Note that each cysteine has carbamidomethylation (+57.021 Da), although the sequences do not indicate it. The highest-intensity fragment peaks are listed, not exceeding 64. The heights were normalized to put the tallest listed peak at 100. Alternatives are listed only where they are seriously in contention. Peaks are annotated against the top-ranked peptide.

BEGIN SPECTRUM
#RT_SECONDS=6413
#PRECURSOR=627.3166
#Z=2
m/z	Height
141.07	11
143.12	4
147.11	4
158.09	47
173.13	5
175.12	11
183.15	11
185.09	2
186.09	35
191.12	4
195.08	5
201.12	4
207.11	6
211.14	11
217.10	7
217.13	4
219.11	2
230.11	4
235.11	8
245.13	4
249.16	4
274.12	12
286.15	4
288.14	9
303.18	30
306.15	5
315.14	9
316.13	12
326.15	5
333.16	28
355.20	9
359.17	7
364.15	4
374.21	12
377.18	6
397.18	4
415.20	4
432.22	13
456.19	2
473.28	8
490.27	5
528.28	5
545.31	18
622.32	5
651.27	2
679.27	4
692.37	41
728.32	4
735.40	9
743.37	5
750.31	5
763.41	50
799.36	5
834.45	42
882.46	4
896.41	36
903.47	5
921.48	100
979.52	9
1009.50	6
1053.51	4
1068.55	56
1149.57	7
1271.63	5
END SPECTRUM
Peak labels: 921.48 y8, 1068.55 y9, 763.41 y6, 158.09 a2, 834.45 y7, 692.37 y5, 186.09 b2, 303.18 y2, 333.16 b3, 545.31 y4, 432.22 y3, 316.13 b3-17, 175.12 y1, 288.14 internal AFS-18, 315.14 b3-18, 235.11 internal FS, 217.10 internal FS-18, 207.11 internal FS-28, 377.18 internal AFSA, 903.47 y8-18, 528.28 y4-17, 306.15 internal AFS, 286.15 y2-17, 230.11 internal SAA, 191.12 internal AF-28, 415.20 y3-17, 219.11 internal AF
Top candidate: NAFSAAFLEQR - 99%
PTMs: none; Theoretical neutral mass: 1252.6200 Da; Share of listed intensity explained: 69%; Neutral mass: 1252.619 Da
Probable second peptide in the scan: ETGIPLYVLPAEDEHAK, charge 3, m/z 627.99; its peaks: 147.11 y1, 728.32 y6, 799.36 y7, 896.41 y8, 1009.50 y9, 1271.63 y11

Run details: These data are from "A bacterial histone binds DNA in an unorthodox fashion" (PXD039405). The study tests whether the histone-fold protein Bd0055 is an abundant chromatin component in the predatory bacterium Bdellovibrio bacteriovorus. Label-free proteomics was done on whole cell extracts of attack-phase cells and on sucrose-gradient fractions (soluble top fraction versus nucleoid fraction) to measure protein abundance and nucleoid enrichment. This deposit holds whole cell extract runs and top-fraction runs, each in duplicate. Recorded for this sample: organism: Bdellovibrio bacteriovorus; material: cells; extract: whole cell extract; method: Q Exactive, HCD, 120 min gradient. Proteins were subjected to digestion with trypsin. Fragmentation by HCD.